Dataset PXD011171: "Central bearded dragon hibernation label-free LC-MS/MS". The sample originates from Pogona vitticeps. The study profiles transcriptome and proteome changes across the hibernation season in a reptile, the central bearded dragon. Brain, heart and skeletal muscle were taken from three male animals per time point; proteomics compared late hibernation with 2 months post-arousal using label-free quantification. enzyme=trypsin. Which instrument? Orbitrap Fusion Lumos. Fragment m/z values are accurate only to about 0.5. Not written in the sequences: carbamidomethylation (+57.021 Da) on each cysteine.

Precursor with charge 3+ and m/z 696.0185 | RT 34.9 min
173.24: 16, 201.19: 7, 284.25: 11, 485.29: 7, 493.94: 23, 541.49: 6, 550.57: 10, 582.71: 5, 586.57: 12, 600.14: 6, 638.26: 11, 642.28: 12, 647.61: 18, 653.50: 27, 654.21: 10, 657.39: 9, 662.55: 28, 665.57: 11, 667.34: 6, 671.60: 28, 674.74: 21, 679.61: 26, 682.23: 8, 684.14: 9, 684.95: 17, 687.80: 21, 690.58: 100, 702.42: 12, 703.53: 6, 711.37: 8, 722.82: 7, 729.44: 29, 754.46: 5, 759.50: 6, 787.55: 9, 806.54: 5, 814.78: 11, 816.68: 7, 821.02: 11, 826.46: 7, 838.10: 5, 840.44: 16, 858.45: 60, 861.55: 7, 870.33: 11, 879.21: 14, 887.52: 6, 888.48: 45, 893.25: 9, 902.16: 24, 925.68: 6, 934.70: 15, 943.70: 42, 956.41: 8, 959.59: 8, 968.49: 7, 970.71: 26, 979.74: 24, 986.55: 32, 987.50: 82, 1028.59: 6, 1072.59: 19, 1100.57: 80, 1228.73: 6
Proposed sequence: TVETRDGEVIKESTQEHK
Confidence: firm, 99%
Formula: C86H144N26O34
Calculated mass: 2085.0338 Da
Error: -0.1 ppm
Explained intensity: 61%
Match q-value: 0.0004
Species: Pogona vitticeps
Precursor neutral mass: 2085.034 Da
Fragment assignments: b9+ at 987.50; b10+ at 1100.57; y7+ at 858.45; b8+ at 888.48; y16++ at 943.70; y8+ at 986.55; y6+ at 729.44; y17+++ at 662.55; b17++ at 970.71; b12++ at 679.61; b16++ at 902.16; y8++ at 493.94; b17+++ at 647.61; y7-H2O+ at 840.44; a2+ at 173.24; y16-H2O++ at 934.70; y15++ at 879.21; b6+ at 702.42; y5+ at 642.28; y15+++ at 586.57; y2+ at 284.25; y9++ at 550.57; y12-H2O++ at 684.14; y6-H2O+ at 711.37; b13++ at 722.82; y8-H2O+ at 968.49; b9-H2O++ at 485.29; b2+ at 201.19; y10++ at 600.14; b11+ at 1228.73; b6+ M+1 at 703.53; b7+ at 759.50